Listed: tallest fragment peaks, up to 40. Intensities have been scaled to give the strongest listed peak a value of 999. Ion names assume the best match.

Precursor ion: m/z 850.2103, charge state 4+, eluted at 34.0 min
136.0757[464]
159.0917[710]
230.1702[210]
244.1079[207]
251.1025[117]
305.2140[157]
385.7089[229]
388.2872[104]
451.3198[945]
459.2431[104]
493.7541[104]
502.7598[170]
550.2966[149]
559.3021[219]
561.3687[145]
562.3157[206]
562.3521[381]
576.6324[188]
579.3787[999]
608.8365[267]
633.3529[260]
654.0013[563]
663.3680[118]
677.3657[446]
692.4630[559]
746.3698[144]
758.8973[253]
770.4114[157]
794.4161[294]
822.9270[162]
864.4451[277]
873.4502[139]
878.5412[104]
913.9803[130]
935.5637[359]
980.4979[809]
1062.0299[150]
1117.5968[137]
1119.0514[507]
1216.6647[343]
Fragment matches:
imm(Y)	136.0757
imm(W)	159.0917
GW internal	244.1079
intact tag	305.2140
b4(2+)	385.7089
y1	451.3198
b5(2+)	459.2431
b6-H2O(2+)	493.7541
b6(2+)	502.7598
b7-H2O(2+)	550.2966
b7(2+)	559.3021
y2-H2O	561.3687
b2	562.3157
y2-NH3	562.3521
y2	579.3787
b8(2+)	608.8365
b3	633.3529
b15(3+)	654.0013
b9(2+)	677.3657
y3	692.4630
b17(3+)	746.3698
b10(2+)	758.8973
b4	770.4114
b11(2+)	794.4161
b12(2+)	822.9270
b13-H2O(2+)	864.4451
b13(2+)	873.4502
y4	878.5412
b14-H2O(2+)	913.9803
y5	935.5637
b15(2+)	980.4979
b16(2+)	1062.0299
b7	1117.5968
b17(2+)	1119.0514
b8	1216.6647
Leading candidate: (+304.21)-QEAHFSLVHYAGTVDYNILGWLQK(+304.21)
Certainty: 99%
Mods: a TMTpro tag on the N-terminus and a TMTpro tag on K24
Elemental formula: C146[13C]14H239N35[15N]4O42
Intensity explained: 94%
Cleavages seen: 20 of 23
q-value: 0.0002
Species: Mus musculus
Neutral mass: 3396.812 Da
Residues whose order the peaks leave open: Q1-E2, V14-D15

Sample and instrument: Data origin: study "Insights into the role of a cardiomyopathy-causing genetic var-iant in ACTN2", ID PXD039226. The sample was obtained from Mus musculus. Recorded for this sample: strain: C57BL/6J; material: embryonic heart ventricle; time: embryonic day 15.5; multiplexed genotypes: wild type and homozygous Actn2 p.Met228Thr (6 each). The peptides come from proteins digested with trypsin. The mass spectrometer used for acquisition was Q Exactive HF.